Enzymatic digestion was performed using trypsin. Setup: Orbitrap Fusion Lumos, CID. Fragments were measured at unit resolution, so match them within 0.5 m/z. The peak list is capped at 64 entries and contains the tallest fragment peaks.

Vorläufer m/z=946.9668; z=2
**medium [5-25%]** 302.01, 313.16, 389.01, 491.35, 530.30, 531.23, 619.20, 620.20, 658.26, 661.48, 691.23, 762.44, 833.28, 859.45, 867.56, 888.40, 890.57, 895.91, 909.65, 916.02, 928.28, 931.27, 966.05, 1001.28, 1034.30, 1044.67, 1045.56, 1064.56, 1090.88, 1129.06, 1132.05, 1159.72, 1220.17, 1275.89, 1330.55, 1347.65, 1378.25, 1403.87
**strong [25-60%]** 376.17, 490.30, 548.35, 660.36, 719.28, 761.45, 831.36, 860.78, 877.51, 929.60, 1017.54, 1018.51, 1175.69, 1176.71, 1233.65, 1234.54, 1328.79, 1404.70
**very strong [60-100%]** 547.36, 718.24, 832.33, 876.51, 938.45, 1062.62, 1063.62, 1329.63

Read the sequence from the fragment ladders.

The 2+ precursor at m/z 946.9668 corresponds to a neutral mass of 1891.919 Da.

Starting from water plus a proton (19.018), the y series reads from the C-terminus:
y1 376.17: +357.15 = K(+229.16)
y2 490.30: +114.13 = N
y3 547.36: +57.06 = G
y4 660.36: +113.00 = L/I
y5 761.45: +101.09 = T
y6 876.51: +115.06 = D
y7 1062.62: +186.11 = W
y8 1175.69: +113.07 = L/I
Interval from the last y ion to the full peptide (MH+): 717.24 = an unresolved gap

b series, N-terminal end first, starting from the mass of a proton (1.007):
b2 302.01: +301.00 = a gap (could be D + W, in either order)
b3 389.01: +87.00 = S
b5 619.20: +230.19 = a gap (could be D + D, or E + T, or M + V, in either order)
b6 718.24: +99.04 = V
b7 831.36: +113.12 = L/I
b8 1017.54: +186.18 = W
b10 1233.65: +216.11 = a gap (could be D + T, or E + S, in either order)

Reading, N- to C-terminus: (301.00 Da)S(230.19 Da)VLWDTLGNK[TMT6plex] (unresolved stretches are given as masses). Each L may be isoleucine.

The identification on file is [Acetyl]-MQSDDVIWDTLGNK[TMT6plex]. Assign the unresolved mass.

[Acetyl]-MQ accounts for the 301.00 gap (calc. 301.110).
DD accounts for the 230.19 gap (calc. 230.054).
Its calculated mass is 1891.919 Da, and the precursor gives 1891.919.

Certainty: 99%
Fragment matches: [(302.01, "b2+"), (376.17, "y1+"), (389.01, "b3+"), (490.30, "y2+"), (491.35, "y2+ isotope"), (530.30, "y3-NH3+"), (547.36, "y3+"), (548.35, "y3+ isotope"), (619.20, "b5+"), (620.20, "b5+ isotope"), (660.36, "y4+"), (661.48, "y4+ isotope"), (718.24, "b6+"), (761.45, "y5+"), (762.44, "y5+ isotope"), (831.36, "b7+"), (859.45, "y6-NH3+"), (860.78, "y13++"), (876.51, "y6+"), (877.51, "y6+ isotope"), (938.45, "p-H2O++"), (1017.54, "b8+"), (1045.56, "y7-NH3+"), (1062.62, "y7+"), (1175.69, "y8+"), (1233.65, "b10+")]